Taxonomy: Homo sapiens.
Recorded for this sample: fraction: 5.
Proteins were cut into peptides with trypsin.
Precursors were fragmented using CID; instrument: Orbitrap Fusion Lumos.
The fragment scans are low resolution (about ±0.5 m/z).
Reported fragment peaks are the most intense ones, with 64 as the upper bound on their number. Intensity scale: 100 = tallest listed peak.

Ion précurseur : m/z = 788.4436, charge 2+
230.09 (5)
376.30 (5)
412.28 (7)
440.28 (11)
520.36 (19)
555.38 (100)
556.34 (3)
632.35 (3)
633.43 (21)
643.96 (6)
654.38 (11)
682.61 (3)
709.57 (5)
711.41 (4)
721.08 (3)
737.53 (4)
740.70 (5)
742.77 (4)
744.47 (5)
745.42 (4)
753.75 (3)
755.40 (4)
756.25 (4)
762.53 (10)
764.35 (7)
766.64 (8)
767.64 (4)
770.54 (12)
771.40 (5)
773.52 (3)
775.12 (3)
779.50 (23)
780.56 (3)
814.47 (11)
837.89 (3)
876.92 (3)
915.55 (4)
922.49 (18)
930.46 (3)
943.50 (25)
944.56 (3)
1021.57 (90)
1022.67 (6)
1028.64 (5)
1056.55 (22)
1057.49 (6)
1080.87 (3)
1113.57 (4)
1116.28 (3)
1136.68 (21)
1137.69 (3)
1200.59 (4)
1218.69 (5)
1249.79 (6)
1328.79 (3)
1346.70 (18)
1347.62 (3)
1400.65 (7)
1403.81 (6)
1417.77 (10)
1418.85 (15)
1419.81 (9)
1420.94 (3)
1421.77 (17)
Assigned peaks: 376.30 (y1 +K[+229.1629]), 520.36 (y3 +GS), 633.43 (y4 +I), 762.53 (y5 +E), 922.49 (y6 +C[+57.0215]), 1021.57 (y7 +V), 1136.68 (y8 +D), 1249.79 (y9 +I), 440.28 (b2 +[+229.1629]-PI), 555.38 (b3 +D), 654.38 (b4 +V), 814.47 (b5 +C[+57.0215]), 943.50 (b6 +E), 1056.55 (b7 +I), 1113.57 (b8 +G), 1200.59 (b9 +S), 744.47 (y5-H2O), 412.28 (a2), 915.55 (a6), 1028.64 (a7), 779.50 (parent-H2O^2), 556.34 (b3 M+1), 944.56 (b6 M+1), 1022.67 (y7 M+1), 1057.49 (b7 M+1), 1137.69 (y8 M+1)
Putative peptide: [+229.1629]-PIDVC[+57.0215]EIGSK[+229.1629]
Match confidence: confident
Precursor error: -1.1 ppm; Intensity explained: 68%; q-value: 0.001; Specificity: one end was not made by the enzyme; Order taken from the database: none